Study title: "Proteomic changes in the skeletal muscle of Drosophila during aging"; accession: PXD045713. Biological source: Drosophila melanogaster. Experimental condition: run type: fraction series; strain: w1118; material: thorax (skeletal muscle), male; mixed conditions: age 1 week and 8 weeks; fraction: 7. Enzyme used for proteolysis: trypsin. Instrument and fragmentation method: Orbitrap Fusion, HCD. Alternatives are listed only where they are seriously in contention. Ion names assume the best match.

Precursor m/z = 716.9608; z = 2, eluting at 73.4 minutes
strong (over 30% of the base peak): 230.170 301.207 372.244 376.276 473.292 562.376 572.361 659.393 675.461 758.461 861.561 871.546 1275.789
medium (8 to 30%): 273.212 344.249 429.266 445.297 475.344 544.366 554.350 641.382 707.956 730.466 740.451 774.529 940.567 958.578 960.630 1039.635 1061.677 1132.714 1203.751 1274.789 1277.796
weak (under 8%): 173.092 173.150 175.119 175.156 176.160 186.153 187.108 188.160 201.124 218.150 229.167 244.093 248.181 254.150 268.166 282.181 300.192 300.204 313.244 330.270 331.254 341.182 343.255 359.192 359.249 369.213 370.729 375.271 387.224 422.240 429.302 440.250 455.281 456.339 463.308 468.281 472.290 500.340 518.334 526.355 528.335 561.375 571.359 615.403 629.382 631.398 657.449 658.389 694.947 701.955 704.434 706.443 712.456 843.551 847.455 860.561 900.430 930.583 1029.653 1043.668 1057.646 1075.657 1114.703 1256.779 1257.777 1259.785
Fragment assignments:
376.276 y1+
475.344 y2+
562.376 y3+
675.461 y4+
774.529 y5+
861.561 y6+
960.630 y7+
1061.677 y8+
1132.714 y9+
301.207 b1+
372.244 b2+
473.292 b3+
572.361 b4+
659.393 b5+
758.461 b6+
871.546 b7+
958.578 b8+
1057.646 b9+
359.249 y1-NH3+
544.366 y3-H2O+
657.449 y4-H2O+
843.551 y6-H2O+
1043.668 y8-H2O+
1114.703 y9-H2O+
455.281 b3-H2O+
554.350 b4-H2O+
641.382 b5-H2O+
740.451 b6-H2O+
940.567 b8-H2O+
1039.635 b9-H2O+
273.212 a1+
344.249 a2+
445.297 a3+
631.398 a5+
730.466 a6+
930.583 a8+
1029.653 a9+
707.956 precursor-H2O++
173.092 int AT
187.108 int VS
201.124 int TV
282.181 int SVL-H2O
300.192 int SVL
359.192 int ATVS
387.224 int TVSV
230.170 tag ion
Call: (tmt)-AATVSVLSVK(tmt) [confident, 99%]
Modifications: a TMT 6/10/11-plex tag on the N-terminus and a TMT 6/10/11-plex tag on K10
Formula: C59[13C]8H119N13[15N]2O18
Calculated mass: 1431.9067 Da
Precursor error: +0.3 ppm
Intensity explained: 83%
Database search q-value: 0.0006
Protein: LD30995p (Dmel\CG10098, Q9VI64)
Position in protein: 244-253
Measured neutral mass: 1431.907 Da